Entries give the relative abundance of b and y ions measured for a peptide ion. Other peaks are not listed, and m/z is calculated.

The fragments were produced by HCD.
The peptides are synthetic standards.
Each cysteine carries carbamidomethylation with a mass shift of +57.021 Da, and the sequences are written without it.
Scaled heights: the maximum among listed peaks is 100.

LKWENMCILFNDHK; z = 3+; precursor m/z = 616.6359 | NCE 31
(1291.592,7) y10
(1075.506,23) b8
(1046.509,15) y8
(962.422,33) b7
(886.478,41) y7
(867.908,4) y13²⁺
(803.861,24) y12²⁺
(802.392,16) b6
(773.394,97) y6
(671.351,4) b5
(660.310,100) y5
(646.300,7) y10²⁺
(513.242,25) y4
(481.715,6) b7²⁺
(428.266,5) b3
(399.199,12) y3
(387.201,24) y6²⁺
(330.659,5) y5²⁺
(284.172,34) y2
(242.186,18) b2
(147.113,27) y1

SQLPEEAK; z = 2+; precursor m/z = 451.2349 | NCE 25
(814.430,1) y7
(755.357,1) b7
(686.372,72) y6
(684.320,1) b6
(573.288,100) y5
(555.277,2) b5
(476.235,3) y4
(407.719,1) y7²⁺
(347.193,4) y3
(343.690,2) y6²⁺
(329.182,21) b3
(287.148,3) y5²⁺
(218.150,5) y2
(216.098,99) b2
(147.113,2) y1

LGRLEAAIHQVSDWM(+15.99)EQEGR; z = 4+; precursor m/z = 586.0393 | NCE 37
(1390.744,3) b13
(961.558,20) b9
(862.433,3) b15²⁺
(824.499,60) b8
(788.915,7) b14²⁺
(765.320,10) y6
(711.415,35) b7
(695.875,100) b13²⁺
(640.378,6) b6
(638.362,10) b12²⁺
(618.284,97) y5
(594.846,33) b11²⁺
(575.291,2) b15³⁺
(569.341,8) b5
(545.312,82) b10²⁺
(489.242,55) y4
(481.283,44) b9²⁺
(363.877,2) b10³⁺
(361.183,40) y3
(356.211,2) b7²⁺
(327.214,5) b3
(245.124,2) y4²⁺
(232.140,47) y2
(175.119,13) y1
(171.113,3) b2

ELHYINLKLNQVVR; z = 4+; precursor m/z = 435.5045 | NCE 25
(883.467,4) b7
(856.536,1) y7
(770.383,2) b6
(728.441,8) y6
(683.878,2) b11²⁺
(680.409,2) y11²⁺
(656.340,3) b5
(619.848,23) b10²⁺
(615.357,4) y5
(598.877,1) y10²⁺
(562.827,2) b9²⁺
(543.256,4) b4
(542.335,14) y9²⁺
(537.323,2) y13³⁺
(501.314,5) y4
(499.628,4) y12³⁺
(485.314,9) y8²⁺
(456.254,1) b11³⁺
(428.772,10) y7²⁺
(413.568,1) b10³⁺
(380.193,6) b3
(373.256,40) y3
(364.724,1) y6²⁺
(274.187,100) y2
(243.134,1) b2
(187.132,2) y3²⁺
(175.119,16) y1
(137.597,1) y2²⁺

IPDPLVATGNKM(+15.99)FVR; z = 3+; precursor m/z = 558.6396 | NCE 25
(1251.688,1) y11
(1138.604,1) y10
(1106.620,1) b11
(1039.535,4) y9
(978.525,1) b10
(968.498,2) y8
(867.451,2) y7
(864.483,1) b9
(810.429,1) y6
(780.914,100) y14²⁺
(750.400,1) b14²⁺
(732.387,48) y13²⁺
(706.413,1) b7
(696.386,1) y5
(674.874,92) y12²⁺
(635.376,1) b6
(626.348,4) y11²⁺
(569.805,8) y10²⁺
(568.291,2) y4
(536.308,1) b5
(520.271,6) y9²⁺
(484.753,2) y8²⁺
(434.229,1) y7²⁺
(423.224,2) b4
(421.256,1) y3
(405.718,1) y6²⁺
(348.697,1) y5²⁺
(326.171,9) b3
(284.649,1) y4²⁺
(274.187,1) y2
(211.144,8) b2
(211.132,1) y3²⁺
(175.119,3) y1

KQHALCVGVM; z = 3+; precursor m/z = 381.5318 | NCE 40
(894.461,3) b8
(738.372,8) b6
(578.341,15) b5
(465.257,14) b4
(419.224,1) b7²⁺
(394.220,9) b3
(369.689,19) b6²⁺
(289.674,10) b5²⁺
(257.161,4) b2
(249.127,2) y2
(233.132,2) b4²⁺
(197.614,1) b3²⁺
(150.058,100) y1

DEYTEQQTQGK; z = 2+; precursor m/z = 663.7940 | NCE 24
(1082.511,43) y9
(919.448,96) y8
(818.400,72) y7
(689.358,53) y6
(541.759,89) y9²⁺
(433.241,35) y4
(408.140,34) b3
(245.077,100) b2
(204.134,52) y2

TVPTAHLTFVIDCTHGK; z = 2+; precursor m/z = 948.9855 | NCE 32
(1427.710,22) y12
(1290.651,23) y11
(1177.567,50) y10
(1076.519,25) y9
(929.451,22) y8
(848.927,100) y15²⁺
(830.383,15) y7
(717.298,17) y6
(714.359,12) y12²⁺
(602.271,19) y5
(341.193,13) y3
(201.123,11) b2

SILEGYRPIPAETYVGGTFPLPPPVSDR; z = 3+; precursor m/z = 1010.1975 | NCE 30
(1904.975,1) b18
(1803.928,1) b17
(1746.906,1) b16
(1689.885,2) b15
(1601.832,1) y15
(1590.816,6) b14
(1438.769,3) y14
(1427.753,8) b13
(1427.737,8) b27²⁺
(1339.700,16) y13
(1326.707,6) b25²⁺
(1326.705,6) b12
(1293.671,1) y24²⁺
(1282.679,5) y12
(1228.647,1) b23²⁺
(1225.658,4) y11
(1197.663,3) b11
(1131.594,1) b21²⁺
(1124.610,13) y10
(1029.573,24) b9
(977.541,100) y9
(902.467,1) b17²⁺
(880.489,7) y8
(845.446,1) b15²⁺
(819.436,6) b7
(795.912,2) b14²⁺
(767.405,64) y7
(714.380,7) b13²⁺
(670.354,15) y13²⁺
(670.352,15) y6
(663.856,3) b12²⁺
(663.335,1) b6
(599.335,1) b11²⁺
(573.299,14) y5
(563.816,2) b10²⁺
(562.809,2) y10²⁺
(500.271,1) b5
(489.274,3) y9²⁺
(476.246,1) y4
(443.250,2) b4
(440.748,1) y8²⁺
(384.206,45) y7²⁺
(377.178,5) y3
(335.680,16) y6²⁺
(314.207,4) b3
(290.146,1) y2
(287.153,3) y5²⁺
(201.123,9) b2
(175.119,9) y1

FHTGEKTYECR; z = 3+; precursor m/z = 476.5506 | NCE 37
(1143.510,2) y9
(1042.462,4) y8
(985.441,3) y7
(856.398,14) y6
(728.303,81) y5
(700.341,2) b6
(640.788,1) y10²⁺
(627.266,100) b10²⁺
(627.255,100) y4
(572.259,19) y9²⁺
(572.246,19) b5
(521.735,6) y8²⁺
(493.224,2) y7²⁺
(464.192,58) y3
(443.204,3) b4
(428.703,8) y6²⁺
(401.198,1) b7²⁺
(386.182,8) b3
(364.655,1) y5²⁺
(335.150,41) y2
(314.131,5) y4²⁺
(285.135,89) b2
(175.119,22) y1

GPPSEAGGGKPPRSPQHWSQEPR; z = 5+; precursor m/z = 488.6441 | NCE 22
(802.384,5) y6
(801.400,8) y13²⁺
(750.881,2) b16²⁺
(730.026,17) y20³⁺
(701.016,14) y19³⁺
(658.001,15) y18³⁺
(634.322,20) y17³⁺
(626.297,1) y10²⁺
(616.305,11) y5
(615.315,5) y16³⁺
(596.308,4) y15³⁺
(546.610,5) b17³⁺
(539.246,2) b6
(534.603,10) y13³⁺
(529.273,6) y4
(470.225,7) y7²⁺
(468.209,4) b5
(458.237,14) b15³⁺
(401.696,6) y6²⁺
(401.214,2) y3
(339.166,1) b4
(272.172,25) y2
(252.134,5) b3
(175.119,1) y1
(155.081,100) b2

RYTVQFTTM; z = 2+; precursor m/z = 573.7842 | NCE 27
(997.510,41) b8
(896.462,95) b7
(795.415,81) b6
(648.346,94) b5
(627.281,2) y5
(520.288,29) b4
(499.222,4) y4
(448.735,19) b7²⁺
(421.219,5) b3
(398.211,8) b6²⁺
(352.154,10) y3
(324.677,16) b5²⁺
(320.172,2) b2
(260.648,1) b4²⁺
(251.106,100) y2
(150.058,44) y1

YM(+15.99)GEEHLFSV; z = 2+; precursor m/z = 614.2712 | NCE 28
(1110.456,6) b9
(1064.472,25) y9
(1023.424,32) b8
(917.436,100) y8
(876.356,38) b7
(763.272,32) b6
(731.372,9) y6
(626.213,4) b5
(602.330,9) y5
(555.732,21) b9²⁺
(532.740,14) y9²⁺
(512.216,20) b8²⁺
(497.170,4) b4
(465.271,3) y4
(438.681,35) b7²⁺
(382.139,31) b6²⁺
(352.187,14) y3
(311.106,41) b2
(205.118,65) y2
(118.086,13) y1

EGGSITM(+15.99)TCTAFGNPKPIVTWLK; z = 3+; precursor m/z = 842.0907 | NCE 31
(1470.847,25) y13
(1399.810,32) y12
(1252.741,46) y11
(1081.677,77) y9
(1041.031,87) y18²⁺
(990.508,39) y17²⁺
(916.990,88) y16²⁺
(866.466,65) y15²⁺
(856.529,100) y7
(786.451,35) y14²⁺
(735.927,26) y13²⁺
(700.408,24) y12²⁺
(646.392,8) y5
(626.874,10) y11²⁺
(547.324,53) y4
(541.342,10) y9²⁺
(446.276,27) y3
(331.125,40) b4
(260.197,31) y2
(244.093,10) b3
(187.071,9) b2
(147.113,42) y1